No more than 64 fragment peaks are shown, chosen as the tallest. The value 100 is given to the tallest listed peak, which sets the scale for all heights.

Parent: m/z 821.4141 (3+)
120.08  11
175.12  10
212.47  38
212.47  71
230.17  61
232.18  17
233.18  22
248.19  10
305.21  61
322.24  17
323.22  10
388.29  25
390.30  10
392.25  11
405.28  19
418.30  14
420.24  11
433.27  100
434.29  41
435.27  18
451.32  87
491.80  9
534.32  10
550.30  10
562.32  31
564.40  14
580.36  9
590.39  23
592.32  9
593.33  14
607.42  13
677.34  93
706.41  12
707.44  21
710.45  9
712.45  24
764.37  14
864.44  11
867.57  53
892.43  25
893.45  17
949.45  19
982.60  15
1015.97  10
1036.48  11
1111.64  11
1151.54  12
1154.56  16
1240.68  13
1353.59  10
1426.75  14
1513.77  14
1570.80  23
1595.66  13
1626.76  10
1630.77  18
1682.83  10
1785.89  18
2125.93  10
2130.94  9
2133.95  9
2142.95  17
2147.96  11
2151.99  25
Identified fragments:
  451.32 y1 +K[TMTpro]
  607.42 y2 +R
  867.57 y4 +FI
  434.29 y4 2+
  982.60 y5 +D
  491.80 y5 2+
  1111.64 y6 +E
  1240.68 y7 +E
  1426.75 y9 +GE
  1513.77 y10 +S
  1570.80 y11 +G
  1785.89 y13 +SQ
  893.45 y13 2+
  433.27 b1 +[TMTpro]-Q
  562.32 b2 +E
  677.34 b3 +D
  764.37 b4 +S
  892.43 b5 +Q
  949.45 b6 +G
  1036.48 b7 +S
  1595.66 b12
  590.39 y2-NH3
  405.28 a1
  534.32 a2
  864.44 a5
  120.08 immonium F
  305.21 intact tag
Candidates, best first:
1. [TMTpro]-QEDSQGSGEEEDFIRK[TMTpro], probability 99%
Calculated monoisotopic mass: 2461.2218 Da; From protein: Protein piccolo (Pclo, Q9JKS6); Protein positions: 1490-1505; Protein's organism: Rattus norvegicus; Neutral mass: 2461.220 Da; Residues whose order the peaks leave open: G8-E9, F13-I14

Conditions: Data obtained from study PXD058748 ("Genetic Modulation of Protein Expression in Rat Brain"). Organism(s): Rattus norvegicus. Sample details: material: whole brain. Protein cleavage by trypsin. Fragmentation by HCD; spectra measured on Orbitrap Fusion.